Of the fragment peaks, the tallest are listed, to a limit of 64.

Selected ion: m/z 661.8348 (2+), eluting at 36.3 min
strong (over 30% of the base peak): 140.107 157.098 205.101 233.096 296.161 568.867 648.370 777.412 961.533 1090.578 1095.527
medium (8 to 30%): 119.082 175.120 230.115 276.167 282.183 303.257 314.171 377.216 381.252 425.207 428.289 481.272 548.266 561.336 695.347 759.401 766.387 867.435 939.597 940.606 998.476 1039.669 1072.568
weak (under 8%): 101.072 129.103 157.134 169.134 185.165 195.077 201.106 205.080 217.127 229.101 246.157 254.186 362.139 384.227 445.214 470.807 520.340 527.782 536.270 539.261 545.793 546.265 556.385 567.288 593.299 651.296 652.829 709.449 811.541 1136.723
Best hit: TMEK(prop)ESK(prop)TTR
Match confidence: very likely
Modifications: propionylation on K4 and propionylation on K7
Theoretical neutral mass: 1321.6548 Da
Error: +0.2 ppm
Intensity explained: 50%
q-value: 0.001
Protein match: Replication factor C subunit 4 (RFC4, P35249)
Taxon: Homo sapiens
Peak annotations: 175.12 = y1; 205.10 = a2; 233.10 = b2; 276.17 = y2; 296.16 = internal-EK(prop)-H2O; 314.17 = internal-EK(prop); 362.14 = b3; 377.22 = y3; 445.21 = internal-MEK(prop); 481.27 = y7²⁺; 545.79 = y8²⁺; 546.27 = b4; 561.34 = y4; 648.37 = y5; 652.83 = prec-H2O²⁺; 759.40 = y6-H2O; 777.41 = y6; 961.53 = y7; 1072.57 = y8-H2O; 1090.58 = y8

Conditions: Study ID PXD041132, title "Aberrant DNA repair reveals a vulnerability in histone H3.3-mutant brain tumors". This one is from Homo sapiens. Enzymatic digestion was performed using trypsin. Spectra were recorded on Q Exactive HF using HCD fragmentation.